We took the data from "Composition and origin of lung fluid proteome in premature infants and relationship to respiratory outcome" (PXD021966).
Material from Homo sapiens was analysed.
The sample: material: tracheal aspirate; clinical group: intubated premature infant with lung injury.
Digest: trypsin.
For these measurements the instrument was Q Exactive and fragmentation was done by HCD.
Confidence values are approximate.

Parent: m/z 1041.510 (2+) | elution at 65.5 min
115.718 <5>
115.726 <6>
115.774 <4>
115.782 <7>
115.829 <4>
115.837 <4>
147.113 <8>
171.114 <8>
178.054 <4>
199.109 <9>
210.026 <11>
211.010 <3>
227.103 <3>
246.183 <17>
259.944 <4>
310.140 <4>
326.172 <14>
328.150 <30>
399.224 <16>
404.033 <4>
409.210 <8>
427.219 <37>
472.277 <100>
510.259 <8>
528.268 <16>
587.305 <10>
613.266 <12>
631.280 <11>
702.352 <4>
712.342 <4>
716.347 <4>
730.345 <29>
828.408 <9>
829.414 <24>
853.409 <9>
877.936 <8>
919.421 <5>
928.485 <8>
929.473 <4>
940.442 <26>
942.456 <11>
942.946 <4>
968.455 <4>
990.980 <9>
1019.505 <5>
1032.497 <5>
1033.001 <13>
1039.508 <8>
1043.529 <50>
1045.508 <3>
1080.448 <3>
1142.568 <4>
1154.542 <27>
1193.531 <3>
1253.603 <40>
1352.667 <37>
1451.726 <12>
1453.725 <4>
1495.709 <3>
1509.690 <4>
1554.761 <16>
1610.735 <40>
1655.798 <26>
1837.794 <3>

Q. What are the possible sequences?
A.
1. TPEVTCVVVDVSHEDPEVK | 0.99

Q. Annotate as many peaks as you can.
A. 147.113 is y1 | 246.183 is y2 | 472.277 is y4 | 587.305 is y5 | 716.347 is y6 | 853.409 is y7 | 940.442 is y8 | 1039.508 is y9 | 1154.542 is y10 | 1253.603 is y11 | 1352.667 is y12 | 1451.726 is y13 | 1554.761 is y14 | 1655.798 is y15 | 828.408 is y15++ | 877.936 is y16++ | 942.456 is y17++ | 990.980 is y18++ | 199.109 is b2 | 328.150 is b3 | 427.219 is b4 | 528.268 is b5 | 631.280 is b6 | 730.345 is b7 | 829.414 is b8 | 928.485 is b9 | 1142.568 is b11 | 1495.709 is b14 | 1610.735 is b15 | 968.455 is b18++ | 310.140 is b3-H2O | 409.210 is b4-H2O | 510.259 is b5-H2O | 613.266 is b6-H2O | 712.342 is b7-H2O | 171.114 is a2 | 399.224 is a4 | 702.352 is a7 | 1032.497 is p-H2O++ | 1033.001 is p-NH3++ | 227.103 is int. PE | 326.172 is int. PEV

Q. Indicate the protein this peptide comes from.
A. Immunoglobulin gamma-1 heavy chain (P0DOX5), residues 258 to 276; number of other genes with the same peptide: 1.